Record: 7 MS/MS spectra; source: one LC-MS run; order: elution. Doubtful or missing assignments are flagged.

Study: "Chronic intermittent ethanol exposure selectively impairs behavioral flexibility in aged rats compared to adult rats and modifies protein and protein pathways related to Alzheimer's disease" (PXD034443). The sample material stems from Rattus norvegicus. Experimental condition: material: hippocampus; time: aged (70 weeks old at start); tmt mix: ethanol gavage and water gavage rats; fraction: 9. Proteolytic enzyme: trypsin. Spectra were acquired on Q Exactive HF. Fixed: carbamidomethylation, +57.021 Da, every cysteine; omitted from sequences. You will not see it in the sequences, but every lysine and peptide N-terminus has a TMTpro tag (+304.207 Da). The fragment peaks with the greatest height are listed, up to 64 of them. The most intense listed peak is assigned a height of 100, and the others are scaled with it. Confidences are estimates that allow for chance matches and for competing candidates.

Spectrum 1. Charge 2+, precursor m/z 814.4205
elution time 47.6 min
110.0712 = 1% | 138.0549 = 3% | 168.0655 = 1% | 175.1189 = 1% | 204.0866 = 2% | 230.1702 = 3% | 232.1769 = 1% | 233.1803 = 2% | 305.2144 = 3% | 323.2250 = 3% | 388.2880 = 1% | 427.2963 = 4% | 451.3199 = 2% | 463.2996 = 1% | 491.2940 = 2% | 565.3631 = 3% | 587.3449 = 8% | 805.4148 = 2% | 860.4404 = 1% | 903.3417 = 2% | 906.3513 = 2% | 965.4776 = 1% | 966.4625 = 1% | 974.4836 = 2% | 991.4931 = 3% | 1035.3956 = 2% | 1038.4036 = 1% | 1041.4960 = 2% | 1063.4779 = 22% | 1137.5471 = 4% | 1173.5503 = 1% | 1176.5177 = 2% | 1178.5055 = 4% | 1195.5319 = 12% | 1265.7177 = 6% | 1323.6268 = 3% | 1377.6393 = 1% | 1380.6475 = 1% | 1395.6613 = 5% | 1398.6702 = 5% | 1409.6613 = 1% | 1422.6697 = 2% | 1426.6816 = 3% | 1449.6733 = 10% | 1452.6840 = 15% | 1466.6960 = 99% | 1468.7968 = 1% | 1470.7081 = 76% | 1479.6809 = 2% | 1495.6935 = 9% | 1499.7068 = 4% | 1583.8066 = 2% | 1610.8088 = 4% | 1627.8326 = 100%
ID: WYNGTDNK + a sodium ion in place of a proton (+21.982 Da) (site open) [40%]
Fragment annotation:
110.0712 = 1% (unknown) | 138.0549 = 3% (unknown) | 168.0655 = 1% (unknown) | 175.1189 = 1% (unknown) | 204.0866 = 2% (unknown) | 230.1702 = 3% (unknown) | 232.1769 = 1% (unknown) | 233.1803 = 2% (unknown) | 305.2144 = 3% (intact tag) | 323.2250 = 3% (unknown) | 388.2880 = 1% (unknown) | 427.2963 = 4% (unknown) | 451.3199 = 2% (y1) | 463.2996 = 1% (a1) | 491.2940 = 2% (b1) | 565.3631 = 3% (y2) | 587.3449 = 8% (unknown) | 805.4148 = 2% (precursor-H2O²⁺) | 860.4404 = 1% (y5) | 903.3417 = 2% (unknown) | 906.3513 = 2% (unknown) | 965.4776 = 1% (unknown) | 966.4625 = 1% (unknown) | 974.4836 = 2% (y6) | 991.4931 = 3% (unknown) | 1035.3956 = 2% (unknown) | 1038.4036 = 1% (unknown) | 1041.4960 = 2% (unknown) | 1063.4779 = 22% (b6) | 1137.5471 = 4% (y7) | 1173.5503 = 1% (unknown) | 1176.5177 = 2% (unknown) | 1178.5055 = 4% (unknown) | 1195.5319 = 12% (unknown) | 1265.7177 = 6% (unknown) | 1323.6268 = 3% (unknown) | 1377.6393 = 1% (unknown) | 1380.6475 = 1% (unknown) | 1395.6613 = 5% (unknown) | 1398.6702 = 5% (unknown) | 1409.6613 = 1% (unknown) | 1422.6697 = 2% (unknown) | 1426.6816 = 3% (unknown) | 1449.6733 = 10% (unknown) | 1452.6840 = 15% (unknown) | 1466.6960 = 99% (unknown) | 1468.7968 = 1% (unknown) | 1470.7081 = 76% (unknown) | 1479.6809 = 2% (unknown) | 1495.6935 = 9% (unknown) | 1499.7068 = 4% (unknown) | 1583.8066 = 2% (unknown) | 1610.8088 = 4% (unknown) | 1627.8326 = 100% (precursor)

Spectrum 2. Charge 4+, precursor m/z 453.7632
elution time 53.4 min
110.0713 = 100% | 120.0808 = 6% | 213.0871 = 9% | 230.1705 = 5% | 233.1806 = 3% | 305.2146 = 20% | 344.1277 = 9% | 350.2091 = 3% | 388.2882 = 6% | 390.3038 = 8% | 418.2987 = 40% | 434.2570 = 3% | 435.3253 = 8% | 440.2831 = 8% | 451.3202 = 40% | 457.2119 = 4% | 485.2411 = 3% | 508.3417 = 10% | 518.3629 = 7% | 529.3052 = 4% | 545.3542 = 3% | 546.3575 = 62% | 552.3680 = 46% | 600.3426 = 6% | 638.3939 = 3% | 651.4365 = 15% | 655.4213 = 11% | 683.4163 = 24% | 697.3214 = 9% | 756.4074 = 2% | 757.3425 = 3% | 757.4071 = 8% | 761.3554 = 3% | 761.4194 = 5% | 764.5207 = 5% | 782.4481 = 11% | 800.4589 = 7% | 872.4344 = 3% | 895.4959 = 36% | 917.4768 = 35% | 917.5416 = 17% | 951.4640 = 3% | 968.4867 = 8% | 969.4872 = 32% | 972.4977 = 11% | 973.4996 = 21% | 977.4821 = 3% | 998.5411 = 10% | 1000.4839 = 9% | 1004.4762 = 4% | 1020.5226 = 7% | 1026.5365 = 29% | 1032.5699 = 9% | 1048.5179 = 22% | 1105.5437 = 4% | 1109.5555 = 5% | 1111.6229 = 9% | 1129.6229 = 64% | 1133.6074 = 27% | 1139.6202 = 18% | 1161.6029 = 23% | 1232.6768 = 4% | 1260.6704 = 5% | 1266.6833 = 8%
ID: LQHPDMLVTK plus a sodium ion in place of a proton (+21.982 Da), site not determined [90%]
Fragment annotation:
110.0713 = 100% (imm(H)) | 120.0808 = 6% (unknown) | 213.0871 = 9% (unknown) | 230.1705 = 5% (unknown) | 233.1806 = 3% (unknown) | 305.2146 = 20% (intact tag) | 344.1277 = 9% (unknown) | 350.2091 = 3% (unknown) | 388.2882 = 6% (unknown) | 390.3038 = 8% (a1) | 418.2987 = 40% (b1) | 434.2570 = 3% (unknown) | 435.3253 = 8% (unknown) | 440.2831 = 8% (unknown) | 451.3202 = 40% (y1) | 457.2119 = 4% (unknown) | 485.2411 = 3% (unknown) | 508.3417 = 10% (unknown) | 518.3629 = 7% (a2) | 529.3052 = 4% (unknown) | 545.3542 = 3% (unknown) | 546.3575 = 62% (b2) | 552.3680 = 46% (y2) | 600.3426 = 6% (unknown) | 638.3939 = 3% (unknown) | 651.4365 = 15% (y3) | 655.4213 = 11% (a3) | 683.4163 = 24% (b3) | 697.3214 = 9% (unknown) | 756.4074 = 2% (unknown) | 757.3425 = 3% (unknown) | 757.4071 = 8% (unknown) | 761.3554 = 3% (unknown) | 761.4194 = 5% (unknown) | 764.5207 = 5% (y4) | 782.4481 = 11% (unknown) | 800.4589 = 7% (unknown) | 872.4344 = 3% (unknown) | 895.4959 = 36% (unknown) | 917.4768 = 35% (b5) | 917.5416 = 17% (unknown) | 951.4640 = 3% (unknown) | 968.4867 = 8% (unknown) | 969.4872 = 32% (unknown) | 972.4977 = 11% (unknown) | 973.4996 = 21% (unknown) | 977.4821 = 3% (unknown) | 998.5411 = 10% (unknown) | 1000.4839 = 9% (unknown) | 1004.4762 = 4% (unknown) | 1020.5226 = 7% (a6) | 1026.5365 = 29% (unknown) | 1032.5699 = 9% (y6) | 1048.5179 = 22% (b6) | 1105.5437 = 4% (unknown) | 1109.5555 = 5% (unknown) | 1111.6229 = 9% (unknown) | 1129.6229 = 64% (y7) | 1133.6074 = 27% (a7) | 1139.6202 = 18% (unknown) | 1161.6029 = 23% (b7) | 1232.6768 = 4% (a8) | 1260.6704 = 5% (b8) | 1266.6833 = 8% (y8)

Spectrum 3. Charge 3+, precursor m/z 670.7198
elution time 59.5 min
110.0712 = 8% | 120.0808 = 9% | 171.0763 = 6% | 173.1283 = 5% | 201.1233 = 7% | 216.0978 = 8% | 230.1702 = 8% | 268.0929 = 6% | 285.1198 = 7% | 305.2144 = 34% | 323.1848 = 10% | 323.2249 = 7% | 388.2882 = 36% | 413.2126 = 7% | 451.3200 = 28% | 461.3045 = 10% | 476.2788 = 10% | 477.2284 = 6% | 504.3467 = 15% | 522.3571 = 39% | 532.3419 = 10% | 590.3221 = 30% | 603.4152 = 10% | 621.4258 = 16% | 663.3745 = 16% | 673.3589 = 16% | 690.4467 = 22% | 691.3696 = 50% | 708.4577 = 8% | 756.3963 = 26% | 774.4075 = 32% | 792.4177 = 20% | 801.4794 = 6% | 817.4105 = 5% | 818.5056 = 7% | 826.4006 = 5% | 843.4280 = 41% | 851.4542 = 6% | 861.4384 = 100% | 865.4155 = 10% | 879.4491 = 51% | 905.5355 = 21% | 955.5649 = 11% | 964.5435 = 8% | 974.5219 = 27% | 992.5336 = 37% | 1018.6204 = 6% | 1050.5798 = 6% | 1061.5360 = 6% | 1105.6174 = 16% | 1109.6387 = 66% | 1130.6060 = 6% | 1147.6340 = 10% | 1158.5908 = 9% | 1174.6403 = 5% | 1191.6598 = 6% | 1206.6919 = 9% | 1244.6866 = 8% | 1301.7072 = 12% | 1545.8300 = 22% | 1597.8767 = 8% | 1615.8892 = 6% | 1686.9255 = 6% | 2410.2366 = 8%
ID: GNNTTSLLSQS(-18.01)VAK [80%] or GNNTTSLLS(-18.01)QSVAK [5%]
Fragment annotation (top candidate):
110.0712 = 8% (unknown) | 120.0808 = 9% (unknown) | 171.0763 = 6% (unknown) | 173.1283 = 5% (internal SL-CO) | 201.1233 = 7% (internal SL) | 216.0978 = 8% (internal NT) | 230.1702 = 8% (unknown) | 268.0929 = 6% (unknown) | 285.1198 = 7% (internal SQS(-18.01)) | 305.2144 = 34% (intact tag) | 323.1848 = 10% (unknown) | 323.2249 = 7% (unknown) | 388.2882 = 36% (unknown) | 413.2126 = 7% (unknown) | 451.3200 = 28% (y1) | 461.3045 = 10% (unknown) | 476.2788 = 10% (b2) | 477.2284 = 6% (unknown) | 504.3467 = 15% (y2-H2O) | 522.3571 = 39% (y2) | 532.3419 = 10% (unknown) | 590.3221 = 30% (b3) | 603.4152 = 10% (y3-H2O) | 621.4258 = 16% (y3) | 663.3745 = 16% (a4) | 673.3589 = 16% (b4-H2O) | 690.4467 = 22% (y4) | 691.3696 = 50% (b4) | 708.4577 = 8% (unknown) | 756.3963 = 26% (unknown) | 774.4075 = 32% (b5-H2O) | 792.4177 = 20% (b5) | 801.4794 = 6% (y5-NH3) | 817.4105 = 5% (unknown) | 818.5056 = 7% (y5) | 826.4006 = 5% (unknown) | 843.4280 = 41% (unknown) | 851.4542 = 6% (a6) | 861.4384 = 100% (b6-H2O) | 865.4155 = 10% (unknown) | 879.4491 = 51% (b6) | 905.5355 = 21% (y6) | 955.5649 = 11% (unknown) | 964.5435 = 8% (a7) | 974.5219 = 27% (b7-H2O) | 992.5336 = 37% (b7) | 1018.6204 = 6% (y7) | 1050.5798 = 6% (unknown) | 1061.5360 = 6% (unknown) | 1105.6174 = 16% (b8) | 1109.6387 = 66% (unknown) | 1130.6060 = 6% (unknown) | 1147.6340 = 10% (unknown) | 1158.5908 = 9% (unknown) | 1174.6403 = 5% (b9-H2O) | 1191.6598 = 6% (unknown) | 1206.6919 = 9% (unknown) | 1244.6866 = 8% (unknown) | 1301.7072 = 12% (unknown) | 1545.8300 = 22% (unknown) | 1597.8767 = 8% (unknown) | 1615.8892 = 6% (unknown) | 1686.9255 = 6% (unknown) | 2410.2366 = 8% (unknown)

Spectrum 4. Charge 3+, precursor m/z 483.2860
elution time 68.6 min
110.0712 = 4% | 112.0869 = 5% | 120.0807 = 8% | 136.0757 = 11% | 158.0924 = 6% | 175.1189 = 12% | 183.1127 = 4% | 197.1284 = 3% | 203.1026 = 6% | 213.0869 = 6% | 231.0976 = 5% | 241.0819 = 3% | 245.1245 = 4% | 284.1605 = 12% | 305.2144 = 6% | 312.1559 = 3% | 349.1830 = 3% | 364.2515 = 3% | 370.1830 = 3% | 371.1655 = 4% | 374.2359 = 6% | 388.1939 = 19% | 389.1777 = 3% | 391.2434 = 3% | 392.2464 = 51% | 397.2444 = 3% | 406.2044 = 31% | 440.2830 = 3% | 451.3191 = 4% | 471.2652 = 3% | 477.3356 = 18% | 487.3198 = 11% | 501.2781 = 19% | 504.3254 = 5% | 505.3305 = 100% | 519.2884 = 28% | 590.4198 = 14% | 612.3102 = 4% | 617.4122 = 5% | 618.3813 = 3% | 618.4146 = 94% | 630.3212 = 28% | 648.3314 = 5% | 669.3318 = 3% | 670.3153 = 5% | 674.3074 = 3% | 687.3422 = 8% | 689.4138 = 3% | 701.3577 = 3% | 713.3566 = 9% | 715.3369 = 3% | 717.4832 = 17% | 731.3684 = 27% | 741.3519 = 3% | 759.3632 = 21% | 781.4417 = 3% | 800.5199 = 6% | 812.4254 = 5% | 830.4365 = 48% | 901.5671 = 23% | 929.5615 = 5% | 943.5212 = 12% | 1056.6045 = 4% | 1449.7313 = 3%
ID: SLLVT(-18.01)ELGSSR [50%] or SLLVTE(-18.01)LGSSR [40%]
Fragment annotation (top candidate):
110.0712 = 4% (unknown) | 112.0869 = 5% (imm(R-NH3)) | 120.0807 = 8% (unknown) | 136.0757 = 11% (unknown) | 158.0924 = 6% (y1-NH3) | 175.1189 = 12% (y1) | 183.1127 = 4% (internal VT(-18.01)) | 197.1284 = 3% (unknown) | 203.1026 = 6% (unknown) | 213.0869 = 6% (internal T(-18.01)E) | 231.0976 = 5% (unknown) | 241.0819 = 3% (unknown) | 245.1245 = 4% (y2-NH3) | 284.1605 = 12% (unknown) | 305.2144 = 6% (intact tag) | 312.1559 = 3% (internal VT(-18.01)E) | 349.1830 = 3% (y3) | 364.2515 = 3% (a1) | 370.1830 = 3% (unknown) | 371.1655 = 4% (unknown) | 374.2359 = 6% (unknown) | 388.1939 = 19% (y4-H2O) | 389.1777 = 3% (y4-NH3) | 391.2434 = 3% (unknown) | 392.2464 = 51% (b1) | 397.2444 = 3% (unknown) | 406.2044 = 31% (y4) | 440.2830 = 3% (unknown) | 451.3191 = 4% (unknown) | 471.2652 = 3% (unknown) | 477.3356 = 18% (a2) | 487.3198 = 11% (b2-H2O) | 501.2781 = 19% (y5-H2O) | 504.3254 = 5% (unknown) | 505.3305 = 100% (b2) | 519.2884 = 28% (y5) | 590.4198 = 14% (a3) | 612.3102 = 4% (unknown) | 617.4122 = 5% (unknown) | 618.3813 = 3% (unknown) | 618.4146 = 94% (b3) | 630.3212 = 28% (y6-H2O) | 648.3314 = 5% (y6) | 669.3318 = 3% (unknown) | 670.3153 = 5% (unknown) | 674.3074 = 3% (unknown) | 687.3422 = 8% (unknown) | 689.4138 = 3% (unknown) | 701.3577 = 3% (unknown) | 713.3566 = 9% (y7-H2O) | 715.3369 = 3% (unknown) | 717.4832 = 17% (b4) | 731.3684 = 27% (y7) | 741.3519 = 3% (unknown) | 759.3632 = 21% (unknown) | 781.4417 = 3% (unknown) | 800.5199 = 6% (b5) | 812.4254 = 5% (y8-H2O) | 830.4365 = 48% (y8) | 901.5671 = 23% (a6) | 929.5615 = 5% (b6) | 943.5212 = 12% (y9) | 1056.6045 = 4% (y10) | 1449.7313 = 3% (unknown)

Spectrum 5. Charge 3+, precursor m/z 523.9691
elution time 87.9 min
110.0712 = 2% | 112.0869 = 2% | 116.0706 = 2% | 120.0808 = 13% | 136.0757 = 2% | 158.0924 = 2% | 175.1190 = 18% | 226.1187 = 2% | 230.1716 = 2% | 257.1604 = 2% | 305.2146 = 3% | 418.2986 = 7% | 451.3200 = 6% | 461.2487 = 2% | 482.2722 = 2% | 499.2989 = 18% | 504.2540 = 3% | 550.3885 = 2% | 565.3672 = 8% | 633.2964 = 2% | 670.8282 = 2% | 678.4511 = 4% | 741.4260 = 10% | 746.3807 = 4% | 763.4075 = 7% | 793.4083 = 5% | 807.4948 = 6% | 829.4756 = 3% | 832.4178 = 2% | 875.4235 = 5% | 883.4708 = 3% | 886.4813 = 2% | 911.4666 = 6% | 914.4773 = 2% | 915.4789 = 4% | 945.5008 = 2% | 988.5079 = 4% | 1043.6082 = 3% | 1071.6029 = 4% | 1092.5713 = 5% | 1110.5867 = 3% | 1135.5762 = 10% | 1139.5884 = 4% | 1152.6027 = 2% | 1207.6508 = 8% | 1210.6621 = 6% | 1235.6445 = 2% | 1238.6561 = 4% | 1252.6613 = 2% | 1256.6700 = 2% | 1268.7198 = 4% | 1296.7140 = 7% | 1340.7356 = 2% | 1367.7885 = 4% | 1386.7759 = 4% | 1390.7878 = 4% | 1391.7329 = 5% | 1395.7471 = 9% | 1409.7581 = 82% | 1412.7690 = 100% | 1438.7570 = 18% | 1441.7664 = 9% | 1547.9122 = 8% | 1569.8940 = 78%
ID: LFLELEPQVR with a sodium ion in place of a proton (+21.982 Da); the site is not settled [90%]
Fragment annotation:
110.0712 = 2% (unknown) | 112.0869 = 2% (imm(R-NH3)) | 116.0706 = 2% (unknown) | 120.0808 = 13% (imm(F)) | 136.0757 = 2% (unknown) | 158.0924 = 2% (y1-NH3) | 175.1190 = 18% (y1) | 226.1187 = 2% (unknown) | 230.1716 = 2% (unknown) | 257.1604 = 2% (y2-NH3) | 305.2146 = 3% (intact tag) | 418.2986 = 7% (b1) | 451.3200 = 6% (unknown) | 461.2487 = 2% (unknown) | 482.2722 = 2% (y4-NH3) | 499.2989 = 18% (y4) | 504.2540 = 3% (unknown) | 550.3885 = 2% (unknown) | 565.3672 = 8% (b2) | 633.2964 = 2% (unknown) | 670.8282 = 2% (unknown) | 678.4511 = 4% (b3) | 741.4260 = 10% (y6) | 746.3807 = 4% (unknown) | 763.4075 = 7% (unknown) | 793.4083 = 5% (unknown) | 807.4948 = 6% (unknown) | 829.4756 = 3% (b4) | 832.4178 = 2% (unknown) | 875.4235 = 5% (y7-NH3) | 883.4708 = 3% (unknown) | 886.4813 = 2% (unknown) | 911.4666 = 6% (unknown) | 914.4773 = 2% (unknown) | 915.4789 = 4% (unknown) | 945.5008 = 2% (unknown) | 988.5079 = 4% (y8-NH3) | 1043.6082 = 3% (a6) | 1071.6029 = 4% (b6) | 1092.5713 = 5% (unknown) | 1110.5867 = 3% (unknown) | 1135.5762 = 10% (y9-NH3) | 1139.5884 = 4% (unknown) | 1152.6027 = 2% (y9) | 1207.6508 = 8% (unknown) | 1210.6621 = 6% (unknown) | 1235.6445 = 2% (unknown) | 1238.6561 = 4% (unknown) | 1252.6613 = 2% (unknown) | 1256.6700 = 2% (unknown) | 1268.7198 = 4% (a8) | 1296.7140 = 7% (b8) | 1340.7356 = 2% (unknown) | 1367.7885 = 4% (unknown) | 1386.7759 = 4% (unknown) | 1390.7878 = 4% (unknown) | 1391.7329 = 5% (unknown) | 1395.7471 = 9% (unknown) | 1409.7581 = 82% (unknown) | 1412.7690 = 100% (unknown) | 1438.7570 = 18% (unknown) | 1441.7664 = 9% (unknown) | 1547.9122 = 8% (unknown) | 1569.8940 = 78% (precursor)

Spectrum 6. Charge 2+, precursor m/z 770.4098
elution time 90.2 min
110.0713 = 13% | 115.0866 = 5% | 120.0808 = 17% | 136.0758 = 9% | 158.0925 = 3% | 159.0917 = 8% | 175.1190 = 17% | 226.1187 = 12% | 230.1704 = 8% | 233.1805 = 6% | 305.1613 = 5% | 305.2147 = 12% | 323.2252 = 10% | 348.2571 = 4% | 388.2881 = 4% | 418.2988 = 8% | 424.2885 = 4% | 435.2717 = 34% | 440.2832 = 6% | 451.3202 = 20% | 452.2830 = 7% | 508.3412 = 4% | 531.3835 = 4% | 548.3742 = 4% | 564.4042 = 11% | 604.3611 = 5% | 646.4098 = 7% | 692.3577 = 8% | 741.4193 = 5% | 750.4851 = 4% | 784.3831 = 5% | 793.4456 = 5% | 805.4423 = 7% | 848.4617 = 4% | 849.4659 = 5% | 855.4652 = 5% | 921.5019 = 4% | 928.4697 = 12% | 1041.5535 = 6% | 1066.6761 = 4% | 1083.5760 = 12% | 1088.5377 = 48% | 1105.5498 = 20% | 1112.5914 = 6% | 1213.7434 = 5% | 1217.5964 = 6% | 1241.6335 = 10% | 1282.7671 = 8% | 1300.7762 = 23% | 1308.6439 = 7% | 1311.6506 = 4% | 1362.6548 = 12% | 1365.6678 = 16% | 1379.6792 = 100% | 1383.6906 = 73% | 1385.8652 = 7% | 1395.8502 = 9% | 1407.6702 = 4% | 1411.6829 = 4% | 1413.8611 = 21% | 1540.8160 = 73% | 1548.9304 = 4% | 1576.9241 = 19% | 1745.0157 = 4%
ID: FEE(-18.01)LNADLFR [45%] or FE(-18.01)ELNADLFR [45%]
Fragment annotation (top candidate):
110.0713 = 13% (unknown) | 115.0866 = 5% (unknown) | 120.0808 = 17% (imm(F)) | 136.0758 = 9% (unknown) | 158.0925 = 3% (y1-NH3) | 159.0917 = 8% (unknown) | 175.1190 = 17% (y1) | 226.1187 = 12% (unknown) | 230.1704 = 8% (unknown) | 233.1805 = 6% (unknown) | 305.1613 = 5% (y2-NH3) | 305.2147 = 12% (intact tag) | 323.2252 = 10% (unknown) | 348.2571 = 4% (unknown) | 388.2881 = 4% (unknown) | 418.2988 = 8% (unknown) | 424.2885 = 4% (a1) | 435.2717 = 34% (y3) | 440.2832 = 6% (unknown) | 451.3202 = 20% (unknown) | 452.2830 = 7% (b1) | 508.3412 = 4% (unknown) | 531.3835 = 4% (unknown) | 548.3742 = 4% (unknown) | 564.4042 = 11% (unknown) | 604.3611 = 5% (unknown) | 646.4098 = 7% (unknown) | 692.3577 = 8% (b3) | 741.4193 = 5% (unknown) | 750.4851 = 4% (unknown) | 784.3831 = 5% (unknown) | 793.4456 = 5% (unknown) | 805.4423 = 7% (b4) | 848.4617 = 4% (y7) | 849.4659 = 5% (unknown) | 855.4652 = 5% (unknown) | 921.5019 = 4% (unknown) | 928.4697 = 12% (unknown) | 1041.5535 = 6% (unknown) | 1066.6761 = 4% (unknown) | 1083.5760 = 12% (unknown) | 1088.5377 = 48% (y9) | 1105.5498 = 20% (b7) | 1112.5914 = 6% (unknown) | 1213.7434 = 5% (unknown) | 1217.5964 = 6% (unknown) | 1241.6335 = 10% (unknown) | 1282.7671 = 8% (unknown) | 1300.7762 = 23% (unknown) | 1308.6439 = 7% (unknown) | 1311.6506 = 4% (unknown) | 1362.6548 = 12% (unknown) | 1365.6678 = 16% (unknown) | 1379.6792 = 100% (unknown) | 1383.6906 = 73% (unknown) | 1385.8652 = 7% (unknown) | 1395.8502 = 9% (unknown) | 1407.6702 = 4% (unknown) | 1411.6829 = 4% (unknown) | 1413.8611 = 21% (unknown) | 1540.8160 = 73% (unknown) | 1548.9304 = 4% (unknown) | 1576.9241 = 19% (unknown) | 1745.0157 = 4% (unknown)

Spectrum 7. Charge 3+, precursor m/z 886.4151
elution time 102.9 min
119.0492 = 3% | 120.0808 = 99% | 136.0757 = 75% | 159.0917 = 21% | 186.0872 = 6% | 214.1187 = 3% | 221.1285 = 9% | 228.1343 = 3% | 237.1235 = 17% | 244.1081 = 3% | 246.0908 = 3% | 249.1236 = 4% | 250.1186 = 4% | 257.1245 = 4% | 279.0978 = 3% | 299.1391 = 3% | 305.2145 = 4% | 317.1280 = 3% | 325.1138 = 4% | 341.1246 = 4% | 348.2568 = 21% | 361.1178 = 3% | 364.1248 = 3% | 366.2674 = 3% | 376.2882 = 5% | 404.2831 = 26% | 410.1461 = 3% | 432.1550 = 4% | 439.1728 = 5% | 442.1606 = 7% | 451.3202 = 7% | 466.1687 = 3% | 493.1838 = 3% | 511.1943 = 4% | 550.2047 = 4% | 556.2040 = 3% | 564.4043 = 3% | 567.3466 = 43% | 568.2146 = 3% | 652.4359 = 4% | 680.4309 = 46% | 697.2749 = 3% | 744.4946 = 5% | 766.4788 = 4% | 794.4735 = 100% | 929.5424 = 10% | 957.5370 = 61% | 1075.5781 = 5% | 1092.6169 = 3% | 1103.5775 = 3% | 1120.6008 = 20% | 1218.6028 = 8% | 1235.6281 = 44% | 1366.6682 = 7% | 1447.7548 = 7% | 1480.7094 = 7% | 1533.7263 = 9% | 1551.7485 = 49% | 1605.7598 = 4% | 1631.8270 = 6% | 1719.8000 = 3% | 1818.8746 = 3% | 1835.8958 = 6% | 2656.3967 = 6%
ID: VYINYYDMNAAN(-17.03)VGWNGSTFA [45%] or VYINYYDMNAANVGWN(-17.03)GSTFA [20%]
Fragment annotation (top candidate):
119.0492 = 3% (unknown) | 120.0808 = 99% (imm(F)) | 136.0757 = 75% (imm(Y)) | 159.0917 = 21% (imm(W)) | 186.0872 = 6% (internal NA) | 214.1187 = 3% (unknown) | 221.1285 = 9% (internal TF-CO) | 228.1343 = 3% (internal IN) | 237.1235 = 17% (y2) | 244.1081 = 3% (internal GW) | 246.0908 = 3% (internal MN) | 249.1236 = 4% (internal TF) | 250.1186 = 4% (unknown) | 257.1245 = 4% (internal NAA) | 279.0978 = 3% (internal YD) | 299.1391 = 3% (unknown) | 305.2145 = 4% (intact tag) | 317.1280 = 3% (internal MNA) | 325.1138 = 4% (unknown) | 341.1246 = 4% (unknown) | 348.2568 = 21% (unknown) | 361.1178 = 3% (internal DMN) | 364.1248 = 3% (unknown) | 366.2674 = 3% (unknown) | 376.2882 = 5% (a1) | 404.2831 = 26% (b1) | 410.1461 = 3% (unknown) | 432.1550 = 4% (internal DMNA) | 439.1728 = 5% (unknown) | 442.1606 = 7% (internal YYD) | 451.3202 = 7% (unknown) | 466.1687 = 3% (unknown) | 493.1838 = 3% (unknown) | 511.1943 = 4% (unknown) | 550.2047 = 4% (unknown) | 556.2040 = 3% (internal NYYD) | 564.4043 = 3% (unknown) | 567.3466 = 43% (b2) | 568.2146 = 3% (unknown) | 652.4359 = 4% (a3) | 680.4309 = 46% (b3) | 697.2749 = 3% (unknown) | 744.4946 = 5% (unknown) | 766.4788 = 4% (a4) | 794.4735 = 100% (b4) | 929.5424 = 10% (a5) | 957.5370 = 61% (b5) | 1075.5781 = 5% (unknown) | 1092.6169 = 3% (unknown) | 1103.5775 = 3% (b6-NH3) | 1120.6008 = 20% (b6) | 1218.6028 = 8% (b7-NH3) | 1235.6281 = 44% (b7) | 1366.6682 = 7% (b8) | 1447.7548 = 7% (unknown) | 1480.7094 = 7% (b9) | 1533.7263 = 9% (b10-H2O) | 1551.7485 = 49% (b10) | 1605.7598 = 4% (b11-NH3) | 1631.8270 = 6% (unknown) | 1719.8000 = 3% (b12) | 1818.8746 = 3% (b13) | 1835.8958 = 6% (unknown) | 2656.3967 = 6% (unknown)